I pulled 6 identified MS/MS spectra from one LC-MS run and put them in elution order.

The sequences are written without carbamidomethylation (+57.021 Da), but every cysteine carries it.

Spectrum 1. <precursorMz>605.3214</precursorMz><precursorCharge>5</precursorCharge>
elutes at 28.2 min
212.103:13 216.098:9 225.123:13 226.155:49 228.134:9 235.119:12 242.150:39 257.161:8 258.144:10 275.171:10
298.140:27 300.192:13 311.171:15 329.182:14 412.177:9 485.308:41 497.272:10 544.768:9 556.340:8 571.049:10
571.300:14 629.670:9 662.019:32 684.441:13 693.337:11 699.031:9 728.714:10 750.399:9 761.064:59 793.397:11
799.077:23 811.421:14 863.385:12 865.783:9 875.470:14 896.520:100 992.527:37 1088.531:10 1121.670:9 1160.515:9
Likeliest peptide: SVLQSINPAEPHKECPNPKPDKAPLQK
Estimated confidence: firm, 99%
Other contenders: -
Peaks accounted for: internal NP at 212.103; internal QS at 216.098; internal PK at 226.155; internal IN at 228.134; internal PH at 235.119; internal LQ at 242.150; y2-H2O+ at 257.161; y2-NH3+ at 258.144; y2+ at 275.171; internal PAE at 298.140; b3+ at 300.192; internal LQS-H2O at 311.171; internal LQS at 329.182; y4+ at 485.308; b5-H2O+ at 497.272; y5+ at 556.340; y16+++ at 629.670; y17+++ at 662.019; y6+ at 684.441; y19+++ at 728.714; y20+++ at 761.064; y21+++ at 799.077; y14++ at 811.421; y23+++ at 865.783; y15++ at 875.470; y8+ at 896.520; y17++ at 992.527; y10+ at 1121.670

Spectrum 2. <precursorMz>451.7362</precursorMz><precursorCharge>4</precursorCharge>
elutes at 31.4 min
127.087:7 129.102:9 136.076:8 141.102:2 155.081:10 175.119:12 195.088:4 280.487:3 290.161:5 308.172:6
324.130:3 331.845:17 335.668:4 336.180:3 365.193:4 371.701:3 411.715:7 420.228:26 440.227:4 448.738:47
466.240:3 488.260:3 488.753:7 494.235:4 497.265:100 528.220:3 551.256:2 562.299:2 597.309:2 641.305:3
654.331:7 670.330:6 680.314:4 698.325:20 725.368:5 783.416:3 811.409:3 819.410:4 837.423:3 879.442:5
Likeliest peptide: GLHGEFGLPGPAGPRGER
Estimated confidence: firm, 99%
Other contenders: -
Peaks accounted for: internal PG-CO at 127.087; internal PG at 155.081; y1+ at 175.119; internal HG at 195.088; y8+++ at 280.487; b3-H2O+ at 290.161; b3+ at 308.172; internal HGE at 324.130; y10+++ at 331.845; y6++ at 336.180; b4+ at 365.193; y7++ at 371.701; y8-NH3++ at 411.715; y8++ at 420.228; y9-NH3++ at 440.227; y9++ at 448.738; a5+ at 466.240; y10-H2O++ at 488.260; y10-NH3++ at 488.753; b5+ at 494.235; y10++ at 497.265; y5-NH3+ at 597.309; b6+ at 641.305; y6-NH3+ at 654.331; a7+ at 670.330; b7-H2O+ at 680.314; b7+ at 698.325; y7-NH3+ at 725.368; a8+ at 783.416; b8+ at 811.409; y9-NH3+ at 879.442

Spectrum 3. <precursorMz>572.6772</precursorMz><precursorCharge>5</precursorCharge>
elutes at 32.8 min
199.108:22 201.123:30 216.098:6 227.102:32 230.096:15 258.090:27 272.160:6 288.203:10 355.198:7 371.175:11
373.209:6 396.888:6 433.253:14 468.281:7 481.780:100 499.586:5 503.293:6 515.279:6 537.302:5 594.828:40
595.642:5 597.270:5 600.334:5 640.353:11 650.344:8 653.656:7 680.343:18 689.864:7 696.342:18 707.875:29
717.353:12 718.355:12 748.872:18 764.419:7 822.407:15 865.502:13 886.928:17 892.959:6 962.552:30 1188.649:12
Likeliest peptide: SLATLCDGPCPCLPEPEPPKHKAER
Estimated confidence: good, 90%
Other contenders: -
Peaks accounted for: internal PE-CO at 199.108; b2+ at 201.123; internal PE at 227.102; internal PC-CO at 230.096; internal PC at 258.090; b3+ at 272.160; b4-H2O+ at 355.198; internal PCL at 371.175; b4+ at 373.209; y10+++ at 396.888; y7++ at 433.253; b5-H2O+ at 468.281; y8++ at 481.780; y4+ at 503.293; y9-H2O++ at 537.302; y10++ at 594.828; y15+++ at 595.642; internal PCLPE at 597.270; y5+ at 640.353; y11-H2O++ at 650.344; y12++ at 707.875; y13++ at 764.419; y7+ at 865.502; y15++ at 892.959; y8+ at 962.552; y10+ at 1188.649

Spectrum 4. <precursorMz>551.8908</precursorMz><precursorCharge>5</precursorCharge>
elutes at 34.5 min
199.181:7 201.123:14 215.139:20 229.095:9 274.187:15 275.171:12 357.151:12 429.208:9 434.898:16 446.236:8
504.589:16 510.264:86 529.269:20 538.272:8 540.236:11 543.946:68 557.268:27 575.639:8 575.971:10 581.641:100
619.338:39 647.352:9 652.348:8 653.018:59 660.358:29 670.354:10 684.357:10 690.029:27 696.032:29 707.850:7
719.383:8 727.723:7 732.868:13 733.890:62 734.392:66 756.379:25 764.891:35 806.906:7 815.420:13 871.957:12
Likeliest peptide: SLNNQIETLLTPEGSRKNPARTCR
Estimated confidence: good, 90%
Other contenders: -
Peaks accounted for: b2+ at 201.123; internal TL at 215.139; internal NN at 229.095; internal NNQ at 357.151; b4+ at 429.208; y11+++ at 434.898; y13+++ at 510.264; a5+ at 529.269; b5-NH3+ at 540.236; y14+++ at 543.946; b5+ at 557.268; y15+++ at 581.641; y16+++ at 619.338; y17+++ at 653.018; b6+ at 670.354; y18+++ at 696.032; y12-NH3++ at 707.850; y13-NH3++ at 756.379; y13++ at 764.891; y14-NH3++ at 806.906; y14++ at 815.420; y15++ at 871.957

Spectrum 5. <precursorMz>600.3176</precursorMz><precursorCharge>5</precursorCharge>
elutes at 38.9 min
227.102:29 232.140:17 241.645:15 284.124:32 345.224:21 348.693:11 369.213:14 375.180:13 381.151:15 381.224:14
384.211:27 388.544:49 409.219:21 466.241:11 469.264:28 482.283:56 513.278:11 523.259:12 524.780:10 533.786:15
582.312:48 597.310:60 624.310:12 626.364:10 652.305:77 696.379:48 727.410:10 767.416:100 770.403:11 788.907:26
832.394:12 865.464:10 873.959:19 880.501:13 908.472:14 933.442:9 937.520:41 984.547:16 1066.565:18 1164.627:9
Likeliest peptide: ASLHGGEPTTIIRQDLGSPEGIAVDHLGR picked at isotope +1
Estimated confidence: good, 90%
Other contenders: -
Peaks accounted for: internal EP at 227.102; y2+ at 232.140; y4++ at 241.645; internal GEP at 284.124; y3+ at 345.224; y6++ at 348.693; b8++ at 375.180; internal HGGE at 381.151; a4+ at 381.224; y7++ at 384.211; y11+++ at 388.544; b4+ at 409.219; b5+ at 466.241; y9++ at 469.264; y4+ at 482.283; internal IRQD at 513.278; b6+ at 523.259; y10-H2O++ at 524.780; y10++ at 533.786; y11++ at 582.312; y5+ at 597.310; a7+ at 624.310; b7+ at 652.305; y6+ at 696.379; y7+ at 767.416; b15++ at 788.907; b9-H2O+ at 832.394; b17++ at 873.959; y8+ at 880.501; b18-H2O++ at 908.472; b10-H2O+ at 933.442; y9+ at 937.520; y10+ at 1066.565; y22-NH3++ at 1164.627

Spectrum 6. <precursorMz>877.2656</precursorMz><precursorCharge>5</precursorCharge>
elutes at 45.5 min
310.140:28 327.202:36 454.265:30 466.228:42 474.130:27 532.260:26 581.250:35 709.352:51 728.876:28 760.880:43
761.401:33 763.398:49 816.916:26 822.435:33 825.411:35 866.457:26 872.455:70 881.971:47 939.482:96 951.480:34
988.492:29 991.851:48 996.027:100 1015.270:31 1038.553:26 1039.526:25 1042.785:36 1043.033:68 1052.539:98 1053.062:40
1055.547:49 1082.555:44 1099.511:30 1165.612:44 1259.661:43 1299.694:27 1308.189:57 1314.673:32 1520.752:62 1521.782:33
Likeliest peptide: VVQCSDLGLDKVPKDLPPDTTLLDLQNNKITEIKDGDFK
Estimated confidence: good, 90%
Other contenders: -
Peaks accounted for: internal PPD at 310.140; b3+ at 327.202; internal PKDL at 454.265; y4+ at 466.228; y5+ at 581.250; y6+ at 709.352; y13++ at 761.401; y14-NH3++ at 816.916; y7+ at 822.435; y23+++ at 872.455; y15++ at 881.971; y16++ at 939.482; y8+ at 951.480; y17++ at 996.027; y9+ at 1052.539; y10+ at 1165.612; y22++ at 1259.661; y23++ at 1308.189; b12+ at 1314.673; y13+ at 1521.782

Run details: Sample organism: Homo sapiens. The proteins had been digested by trypsin. Fragmentation type: HCD.